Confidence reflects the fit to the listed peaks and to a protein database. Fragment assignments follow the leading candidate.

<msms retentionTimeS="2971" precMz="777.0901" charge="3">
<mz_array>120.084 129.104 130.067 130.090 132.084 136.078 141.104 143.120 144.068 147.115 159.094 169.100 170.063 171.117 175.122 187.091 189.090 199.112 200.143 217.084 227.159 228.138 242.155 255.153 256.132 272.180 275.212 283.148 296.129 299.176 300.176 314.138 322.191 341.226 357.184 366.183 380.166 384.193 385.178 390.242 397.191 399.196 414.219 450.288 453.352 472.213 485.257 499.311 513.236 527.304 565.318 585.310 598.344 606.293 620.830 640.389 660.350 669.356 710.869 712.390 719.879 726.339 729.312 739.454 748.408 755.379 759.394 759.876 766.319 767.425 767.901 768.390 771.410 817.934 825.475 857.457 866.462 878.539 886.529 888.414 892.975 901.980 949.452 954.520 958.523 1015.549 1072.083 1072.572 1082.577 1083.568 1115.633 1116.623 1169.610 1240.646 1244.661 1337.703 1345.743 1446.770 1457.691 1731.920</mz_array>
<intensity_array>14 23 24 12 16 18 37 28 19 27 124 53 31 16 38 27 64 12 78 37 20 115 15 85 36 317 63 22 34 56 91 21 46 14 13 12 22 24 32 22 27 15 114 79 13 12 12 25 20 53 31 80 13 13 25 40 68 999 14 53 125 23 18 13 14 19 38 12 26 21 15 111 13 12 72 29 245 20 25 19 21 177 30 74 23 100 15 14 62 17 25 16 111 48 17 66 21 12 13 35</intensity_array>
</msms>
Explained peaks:
mz,ion
147.115,y(1)+ +K
275.212,y(2)+ +K
390.242,y(3)+ +D
640.389,y(5)+ +LH
739.454,y(6)+ +V
886.529,y(7)+ +F
1115.633,y(9)+ +TQ
1345.743,y(11)+ +TE
1446.770,y(12)+ +T
817.934,y(14)++ +TS
1731.920,y(15)+ +P
866.462,y(15)++
901.980,y(16)++ +A
958.523,y(17)++ +I
1015.549,y(18)++ +N
1072.083,y(19)++ +I
300.176,b(2)+ +WI
414.219,b(3)+ +N
527.304,b(4)+ +I
598.344,b(5)+ +A
129.104,y(1)-H2O+
130.090,y(1)-NH3+
255.153,y(4)-H2O++
857.457,y(15)-H2O++
892.975,y(16)-H2O++
397.191,b(3)-NH3+
1083.568,b(19)-NH3++
272.180,a(2)+
499.311,a(4)+
771.410,parent-NH3+++
299.176,internal NIA
341.226,internal INI
357.184,internal APTS
366.183,internal LHD
120.084,immonium F
159.094,immonium W
Top candidate: WINIAPTSTTETQFVLHDKK [99%]
Modified residues: none; Calculated mass: 2328.2114 Da; Intensity explained: 37%; Bonds covered: 15 of 19; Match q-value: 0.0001; Neutral mass: 2328.248 Da; Order taken from the database: T7-S8, T10-E11, T12-Q13, L16-H17
Likely interfering peptide: DTPASQELFDKFR [z=2] - y(1)+ 175.122, b(2)+ 217.084, b(3)+ 314.138, y(2)+ 322.191, b(4)+ 385.178, y(3)+ 450.288, b(5)+ 472.213, y(4)+ 565.318, y(5)+ 712.390, b(7)+ 729.312, y(6)+ 825.475, y(7)+ 954.520, y(8)+ 1082.577, y(9)+ 1169.610, y(10)+ 1240.646, y(11)+ 1337.703

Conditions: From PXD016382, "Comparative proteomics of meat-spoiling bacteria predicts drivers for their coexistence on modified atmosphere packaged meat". The sample: material: bacterial cells; medium: meat simulation medium; time: exponential growth phase. The protein sample was treated with trypsin for digestion. Data were collected with HCD fragmentation on Q Exactive HF-X.